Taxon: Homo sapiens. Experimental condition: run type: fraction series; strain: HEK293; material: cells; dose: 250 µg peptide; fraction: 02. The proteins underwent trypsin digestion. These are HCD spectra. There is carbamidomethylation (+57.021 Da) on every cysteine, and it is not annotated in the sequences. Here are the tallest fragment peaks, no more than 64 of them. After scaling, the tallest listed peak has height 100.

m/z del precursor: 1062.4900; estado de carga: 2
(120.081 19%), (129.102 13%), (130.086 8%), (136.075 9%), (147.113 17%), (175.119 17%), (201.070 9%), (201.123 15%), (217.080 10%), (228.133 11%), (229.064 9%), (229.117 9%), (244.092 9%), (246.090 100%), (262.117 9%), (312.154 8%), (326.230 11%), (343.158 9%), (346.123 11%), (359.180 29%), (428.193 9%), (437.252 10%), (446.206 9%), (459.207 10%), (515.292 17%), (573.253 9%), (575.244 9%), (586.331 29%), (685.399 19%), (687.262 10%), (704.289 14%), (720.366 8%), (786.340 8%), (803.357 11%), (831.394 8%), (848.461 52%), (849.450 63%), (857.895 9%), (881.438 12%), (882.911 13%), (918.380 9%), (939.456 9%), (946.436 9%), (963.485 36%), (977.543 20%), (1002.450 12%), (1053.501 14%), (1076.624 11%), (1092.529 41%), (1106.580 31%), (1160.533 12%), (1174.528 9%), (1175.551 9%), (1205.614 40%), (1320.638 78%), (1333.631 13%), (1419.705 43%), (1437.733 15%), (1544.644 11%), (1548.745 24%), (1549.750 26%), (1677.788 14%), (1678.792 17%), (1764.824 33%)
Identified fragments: 147.11 y1 +K | 515.29 y4 +RPD | 586.33 y5 +A | 685.40 y6 +V | 848.46 y7 +Y | 963.49 y8 +D | 1092.53 y9 +E | 1205.61 y10 +L | 1320.64 y11 +D | 1419.71 y12 +V | 1548.75 y13 +E | 1677.79 y14 +E | 939.46 y16 2+ +LS | 246.09 b2 +MN | 446.21 b4 +LS | 575.24 b5 +E | 704.29 b6 +E | 803.36 b7 +V | 918.38 b8 +D | 1764.82 b15 | 882.91 b15 2+ | 129.10 y1-H2O | 130.09 y1-NH3 | 229.06 b2-NH3 | 428.19 b4-H2O | 687.26 b6-NH3 | 786.34 b7-NH3 | 201.12 internal LS | 217.08 internal SE | 228.13 internal NL | 229.12 internal EV | 346.12 internal SEE | 459.21 internal LSEE | 136.08 imm Y | 1549.75 y13 iso1 | 1678.79 y14 iso1
Putative peptide: MNLSEEVDLEDYVARPDK with an M+1 precursor (fairly high, 90%)
Molecular formula: C90H143N23O34S
Theoretical neutral mass: 2121.9888 Da
Share of listed intensity explained: 66%
Backbone bonds with an ion: 14 of 17
Source protein: 26S proteasome regulatory subunit 6B (PSMC4, P43686)
Position in protein: 352-369
Residues the ladder does not order: M1-N2, L3-S4, P16-D17